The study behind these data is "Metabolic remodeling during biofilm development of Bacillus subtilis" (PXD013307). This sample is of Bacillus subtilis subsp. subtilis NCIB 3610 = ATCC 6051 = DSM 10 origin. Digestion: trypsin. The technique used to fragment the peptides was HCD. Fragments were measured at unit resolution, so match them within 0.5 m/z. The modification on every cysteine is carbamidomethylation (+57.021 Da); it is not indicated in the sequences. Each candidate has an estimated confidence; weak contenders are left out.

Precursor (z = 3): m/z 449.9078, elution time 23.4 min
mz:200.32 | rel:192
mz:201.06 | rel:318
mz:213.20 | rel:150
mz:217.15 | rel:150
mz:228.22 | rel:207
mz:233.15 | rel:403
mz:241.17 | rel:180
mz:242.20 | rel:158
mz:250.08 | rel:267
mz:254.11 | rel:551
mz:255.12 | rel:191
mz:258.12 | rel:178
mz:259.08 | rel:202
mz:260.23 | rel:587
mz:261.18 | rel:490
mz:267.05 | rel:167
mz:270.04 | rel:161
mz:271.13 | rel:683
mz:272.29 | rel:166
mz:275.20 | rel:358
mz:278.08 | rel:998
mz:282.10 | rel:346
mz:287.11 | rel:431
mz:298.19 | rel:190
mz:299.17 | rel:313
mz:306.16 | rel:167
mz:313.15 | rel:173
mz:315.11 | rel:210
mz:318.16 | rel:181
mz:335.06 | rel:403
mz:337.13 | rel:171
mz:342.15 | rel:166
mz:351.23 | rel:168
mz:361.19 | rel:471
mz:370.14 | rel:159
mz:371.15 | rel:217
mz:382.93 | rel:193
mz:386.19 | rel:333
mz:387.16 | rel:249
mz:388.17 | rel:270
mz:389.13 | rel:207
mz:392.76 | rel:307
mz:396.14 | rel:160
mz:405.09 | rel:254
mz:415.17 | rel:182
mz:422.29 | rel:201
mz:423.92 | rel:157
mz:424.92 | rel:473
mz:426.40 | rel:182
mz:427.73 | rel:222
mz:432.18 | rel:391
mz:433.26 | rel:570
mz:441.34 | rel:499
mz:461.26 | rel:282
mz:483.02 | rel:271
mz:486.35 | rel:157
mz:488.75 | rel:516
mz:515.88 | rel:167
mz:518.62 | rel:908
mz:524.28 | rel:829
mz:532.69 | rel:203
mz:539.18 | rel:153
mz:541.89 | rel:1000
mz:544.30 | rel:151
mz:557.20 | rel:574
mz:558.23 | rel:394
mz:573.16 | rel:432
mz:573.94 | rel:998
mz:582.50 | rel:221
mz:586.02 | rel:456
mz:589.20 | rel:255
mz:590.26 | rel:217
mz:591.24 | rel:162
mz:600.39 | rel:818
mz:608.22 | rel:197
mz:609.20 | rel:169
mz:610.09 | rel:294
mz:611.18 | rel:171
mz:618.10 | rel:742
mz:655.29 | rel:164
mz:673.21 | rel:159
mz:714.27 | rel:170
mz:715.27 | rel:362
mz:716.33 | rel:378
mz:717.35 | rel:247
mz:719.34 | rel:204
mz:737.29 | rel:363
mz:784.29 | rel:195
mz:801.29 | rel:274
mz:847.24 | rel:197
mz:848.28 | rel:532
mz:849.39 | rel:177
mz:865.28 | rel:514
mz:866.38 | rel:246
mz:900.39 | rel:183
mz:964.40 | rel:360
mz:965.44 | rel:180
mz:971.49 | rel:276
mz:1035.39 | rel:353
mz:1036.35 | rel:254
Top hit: IAQAVQEM(+15.99)WKK (toss-up); else LAQAVQEM(+15.99)WKK (toss-up)
Leucine and isoleucine cannot be told apart here.
Precursor neutral mass: 1346.702 Da
Matched peaks, assuming the first: 275.20: y2 | 306.16: b6²⁺ | 313.15: b3 | 433.26: y6²⁺ | 461.26: y3 | 483.02: y7²⁺ | 518.62: y8²⁺ | 582.50: y9²⁺ | 608.22: y4 | 618.10: y10²⁺ | 737.29: y5 | 865.28: y6 | 866.38: y6+i | 964.40: y7 | 965.44: y7+i | 1035.39: y8 | 1036.35: y8+i